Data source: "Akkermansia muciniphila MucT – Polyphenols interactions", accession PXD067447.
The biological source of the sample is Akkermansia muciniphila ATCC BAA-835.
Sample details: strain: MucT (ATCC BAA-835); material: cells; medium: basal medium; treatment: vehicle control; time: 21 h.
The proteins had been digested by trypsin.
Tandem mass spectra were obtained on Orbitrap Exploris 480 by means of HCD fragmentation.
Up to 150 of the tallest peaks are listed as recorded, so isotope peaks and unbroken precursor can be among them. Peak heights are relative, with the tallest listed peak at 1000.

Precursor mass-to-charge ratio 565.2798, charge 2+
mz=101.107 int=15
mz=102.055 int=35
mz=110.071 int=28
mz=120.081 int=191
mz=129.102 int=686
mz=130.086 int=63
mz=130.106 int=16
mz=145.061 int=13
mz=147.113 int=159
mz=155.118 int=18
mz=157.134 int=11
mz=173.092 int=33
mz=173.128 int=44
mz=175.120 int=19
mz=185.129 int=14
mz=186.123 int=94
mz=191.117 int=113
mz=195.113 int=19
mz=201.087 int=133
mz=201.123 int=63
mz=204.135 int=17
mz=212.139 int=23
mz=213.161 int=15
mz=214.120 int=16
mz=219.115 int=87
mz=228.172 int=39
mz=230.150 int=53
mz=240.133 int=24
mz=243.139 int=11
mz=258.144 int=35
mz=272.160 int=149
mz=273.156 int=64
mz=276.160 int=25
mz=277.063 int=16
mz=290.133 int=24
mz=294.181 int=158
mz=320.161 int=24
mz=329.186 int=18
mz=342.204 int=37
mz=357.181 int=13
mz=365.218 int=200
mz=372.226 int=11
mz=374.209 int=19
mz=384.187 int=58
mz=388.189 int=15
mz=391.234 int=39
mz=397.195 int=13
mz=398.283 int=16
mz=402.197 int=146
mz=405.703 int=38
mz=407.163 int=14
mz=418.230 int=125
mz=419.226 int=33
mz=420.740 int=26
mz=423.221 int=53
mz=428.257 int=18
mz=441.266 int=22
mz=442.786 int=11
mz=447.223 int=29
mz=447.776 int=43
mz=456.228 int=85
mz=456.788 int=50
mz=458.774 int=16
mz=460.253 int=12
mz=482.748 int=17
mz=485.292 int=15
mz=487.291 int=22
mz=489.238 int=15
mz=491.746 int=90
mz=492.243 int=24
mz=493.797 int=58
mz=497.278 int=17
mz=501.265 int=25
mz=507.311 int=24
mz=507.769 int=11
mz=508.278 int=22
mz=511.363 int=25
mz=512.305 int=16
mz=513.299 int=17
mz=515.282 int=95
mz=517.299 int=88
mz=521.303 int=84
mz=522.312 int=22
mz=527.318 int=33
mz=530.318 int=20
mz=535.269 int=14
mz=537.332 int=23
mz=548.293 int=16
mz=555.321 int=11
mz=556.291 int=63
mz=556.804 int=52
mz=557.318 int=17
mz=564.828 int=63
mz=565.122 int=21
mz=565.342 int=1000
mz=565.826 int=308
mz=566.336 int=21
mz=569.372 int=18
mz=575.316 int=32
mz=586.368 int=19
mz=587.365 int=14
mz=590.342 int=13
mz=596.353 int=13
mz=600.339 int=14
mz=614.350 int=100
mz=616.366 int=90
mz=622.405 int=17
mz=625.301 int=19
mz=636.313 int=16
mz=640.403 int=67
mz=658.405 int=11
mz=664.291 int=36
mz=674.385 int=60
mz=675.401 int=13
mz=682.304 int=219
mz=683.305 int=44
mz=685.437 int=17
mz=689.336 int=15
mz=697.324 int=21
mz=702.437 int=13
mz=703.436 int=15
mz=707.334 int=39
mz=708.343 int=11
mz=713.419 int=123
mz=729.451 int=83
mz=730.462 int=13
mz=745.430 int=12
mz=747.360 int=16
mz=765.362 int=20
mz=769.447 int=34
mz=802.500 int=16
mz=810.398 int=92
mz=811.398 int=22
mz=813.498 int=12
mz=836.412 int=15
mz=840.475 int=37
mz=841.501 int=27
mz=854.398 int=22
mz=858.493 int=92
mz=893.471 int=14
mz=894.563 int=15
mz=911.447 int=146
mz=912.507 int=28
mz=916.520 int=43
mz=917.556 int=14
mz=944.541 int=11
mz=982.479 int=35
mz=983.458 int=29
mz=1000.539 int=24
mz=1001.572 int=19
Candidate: FATKGSDFEK (almost certain)
PTMs: none
Precursor mass error: -0.1 ppm
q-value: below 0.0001
Protein match: Glycoside hydrolase family 31 (Amuc_1008, B2UQU9)
Position in protein: 806-815
Protein's organism: Akkermansia muciniphila
Observed mass: 1128.545 Da
Residues whose order the peaks leave open: G5-D7
Fragment annotation: y1-18 at 129.102 | y6 at 682.304 | F immonium at 120.081 | y1 at 147.113 | y8 at 911.447 | a2 at 191.117 | y7 at 810.398 | y9^2+ at 491.746 | b2 at 219.115 | y8^2+ at 456.228 | y1-17 at 130.086 | y3 at 423.221 | y6 iso1 at 683.305 | b7 at 707.334 | y7^2+ at 405.703 | y6-18 at 664.291 | E immonium at 102.055 | y9 at 982.479 | y2-18 at 258.144 | y8-18^2+ at 447.223 | y9^2+ iso1 at 492.243 | b3 at 320.161 | b8 at 854.398 | y7 iso1 at 811.398 | y1-18 iso1 at 130.106 | K immonium at 101.107 | y7-17^2+ at 397.195 | b7 iso1 at 708.343
Likely also present: SGKEIVVKAEA [z=2] - b2 at 145.061 | b3 at 273.156 | y3 at 290.133 | b4 at 402.197 | y4 at 418.230 | b5 at 515.282 | y5 at 517.299 | b6 at 614.350 | y6 at 616.366 | b7 at 713.419 | y7 at 729.451 | y8 at 858.493